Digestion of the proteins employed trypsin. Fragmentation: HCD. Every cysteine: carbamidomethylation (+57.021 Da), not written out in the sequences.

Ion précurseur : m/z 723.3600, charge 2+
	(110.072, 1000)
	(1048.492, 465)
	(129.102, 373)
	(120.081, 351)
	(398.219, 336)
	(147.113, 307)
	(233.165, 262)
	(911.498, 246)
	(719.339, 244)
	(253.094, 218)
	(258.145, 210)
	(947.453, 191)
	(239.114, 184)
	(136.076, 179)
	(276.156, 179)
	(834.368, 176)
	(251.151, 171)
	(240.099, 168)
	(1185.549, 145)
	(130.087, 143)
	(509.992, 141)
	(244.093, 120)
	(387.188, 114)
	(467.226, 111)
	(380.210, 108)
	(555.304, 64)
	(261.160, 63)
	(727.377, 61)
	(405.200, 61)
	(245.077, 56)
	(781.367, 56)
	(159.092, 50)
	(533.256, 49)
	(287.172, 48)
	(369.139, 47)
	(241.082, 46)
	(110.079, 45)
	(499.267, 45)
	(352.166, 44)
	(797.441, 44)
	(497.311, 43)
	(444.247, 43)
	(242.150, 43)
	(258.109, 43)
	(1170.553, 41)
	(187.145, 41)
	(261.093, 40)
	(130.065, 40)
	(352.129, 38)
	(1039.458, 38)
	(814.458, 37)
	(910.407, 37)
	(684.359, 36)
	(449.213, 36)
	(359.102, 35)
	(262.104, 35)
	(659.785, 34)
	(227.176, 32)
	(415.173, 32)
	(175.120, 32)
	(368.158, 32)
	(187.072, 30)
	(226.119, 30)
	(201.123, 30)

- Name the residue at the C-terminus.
  Lysine [K].

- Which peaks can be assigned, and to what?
  147.113 -> y1, 276.156 -> y2, 405.200 -> y3, 533.256 -> y4, 719.339 -> y5, 834.368 -> y6, 947.453 -> y7, 1048.492 -> y8, 1185.549 -> y9, 261.160 -> b2, 398.219 -> b3, 499.267 -> b4, 727.377 -> b6, 1170.553 -> b9, 129.102 -> y1-H2O, 130.087 -> y1-NH3, 258.145 -> y2-H2O, 387.188 -> y3-H2O, 380.210 -> b3-H2O, 233.165 -> a2, 239.114 -> internal-HT, 240.099 -> internal-QE-H2O, 251.151 -> internal-LH, 258.109 -> internal-QE, 467.226 -> internal-HTLD, 110.072 -> imm H, 120.081 -> imm F, 159.092 -> imm W

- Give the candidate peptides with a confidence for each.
  FLHTLDWQEEK
Confidence: 99%